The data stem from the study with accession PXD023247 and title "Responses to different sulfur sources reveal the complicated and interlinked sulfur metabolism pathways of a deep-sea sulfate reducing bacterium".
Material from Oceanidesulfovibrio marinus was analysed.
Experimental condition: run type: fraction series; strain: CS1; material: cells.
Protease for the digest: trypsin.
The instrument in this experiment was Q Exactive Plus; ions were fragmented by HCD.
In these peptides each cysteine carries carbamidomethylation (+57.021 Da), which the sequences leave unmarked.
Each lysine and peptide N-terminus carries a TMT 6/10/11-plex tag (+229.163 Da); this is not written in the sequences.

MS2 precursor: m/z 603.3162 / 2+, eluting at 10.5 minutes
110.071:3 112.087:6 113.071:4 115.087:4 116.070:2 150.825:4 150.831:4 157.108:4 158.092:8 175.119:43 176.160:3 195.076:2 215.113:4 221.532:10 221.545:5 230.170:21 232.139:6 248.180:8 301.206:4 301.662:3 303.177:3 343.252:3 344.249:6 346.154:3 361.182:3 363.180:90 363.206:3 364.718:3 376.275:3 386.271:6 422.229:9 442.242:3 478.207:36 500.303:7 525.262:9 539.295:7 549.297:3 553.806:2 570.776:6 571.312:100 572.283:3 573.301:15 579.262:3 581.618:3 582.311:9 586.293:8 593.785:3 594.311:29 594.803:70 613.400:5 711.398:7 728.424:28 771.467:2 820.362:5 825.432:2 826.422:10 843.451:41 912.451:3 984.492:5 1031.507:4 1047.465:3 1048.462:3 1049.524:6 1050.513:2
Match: RINDDMGR (confidence 99%)
Chemical formula: C45[13C]4H85N16[15N]O16S
Precursor mass error: -0.6 ppm
Neutral mass: 1204.618 Da
Order taken from the database: I2-N3
Peak annotations: 112.09 Imm-R-NH3, 157.11 y1-H2O, 158.09 y1-NH3, 175.12 y1, 215.11 y2-NH3, 230.17 whole tag, 232.14 y2, 346.15 y3-NH3, 363.18 y3, 364.72 b4 2+, 386.27 b1, 422.23 b5 2+, 478.21 y4, 594.31 p-H2O 2+, 594.80 p-NH3 2+, 613.40 b3, 711.40 b4-NH3, 728.42 b4, 820.36 y7, 826.42 b5-NH3, 843.45 b5, 1031.51 b7